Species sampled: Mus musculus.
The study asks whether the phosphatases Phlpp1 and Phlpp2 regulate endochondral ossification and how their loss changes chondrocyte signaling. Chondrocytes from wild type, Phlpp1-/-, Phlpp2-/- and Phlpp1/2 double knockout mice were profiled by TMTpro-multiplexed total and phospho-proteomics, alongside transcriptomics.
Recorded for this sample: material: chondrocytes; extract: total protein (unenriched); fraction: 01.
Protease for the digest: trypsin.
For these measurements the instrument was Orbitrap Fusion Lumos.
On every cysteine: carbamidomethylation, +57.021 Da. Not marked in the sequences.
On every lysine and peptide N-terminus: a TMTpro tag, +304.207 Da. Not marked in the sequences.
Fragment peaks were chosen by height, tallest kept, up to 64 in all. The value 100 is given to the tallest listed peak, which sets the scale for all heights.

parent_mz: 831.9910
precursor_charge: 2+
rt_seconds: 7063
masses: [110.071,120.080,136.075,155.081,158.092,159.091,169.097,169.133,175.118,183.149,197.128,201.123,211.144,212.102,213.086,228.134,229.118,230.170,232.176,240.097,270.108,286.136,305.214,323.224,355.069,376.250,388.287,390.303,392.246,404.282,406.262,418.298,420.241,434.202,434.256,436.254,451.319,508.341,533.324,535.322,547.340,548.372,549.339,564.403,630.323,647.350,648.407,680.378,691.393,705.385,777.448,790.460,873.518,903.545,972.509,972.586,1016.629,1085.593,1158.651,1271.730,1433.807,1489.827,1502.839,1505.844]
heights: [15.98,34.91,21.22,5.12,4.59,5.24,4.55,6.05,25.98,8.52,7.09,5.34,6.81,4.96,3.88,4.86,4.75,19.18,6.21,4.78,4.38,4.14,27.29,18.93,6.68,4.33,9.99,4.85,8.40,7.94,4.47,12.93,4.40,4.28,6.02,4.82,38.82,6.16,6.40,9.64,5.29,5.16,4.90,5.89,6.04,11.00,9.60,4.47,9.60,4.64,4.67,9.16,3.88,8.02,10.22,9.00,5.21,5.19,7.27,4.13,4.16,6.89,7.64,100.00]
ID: SLGEVLLPVFER (0.99)
Modified residues: only the fixed ones
Chemical formula: C71[13C]7H128N16[15N]2O21
Calculated mass: 1661.9677 Da
Bond coverage: 7 of 11
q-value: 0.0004
Observed mass: 1661.967 Da
Order not fixed by the main ion series: G3-E4, P8-E11
Annotated peaks:
imm. F	120.08
y_1-NH3	158.09
y_1	175.12
cleaved tag	305.21
b_1	392.25
y_3-NH3	434.20
y_5-NH3	630.32
y_5	647.35
b_4	691.39
b_5	790.46
y_7	873.52
b_6	903.55
y_8	972.59
b_7	1016.63
y_10	1158.65
y_11	1271.73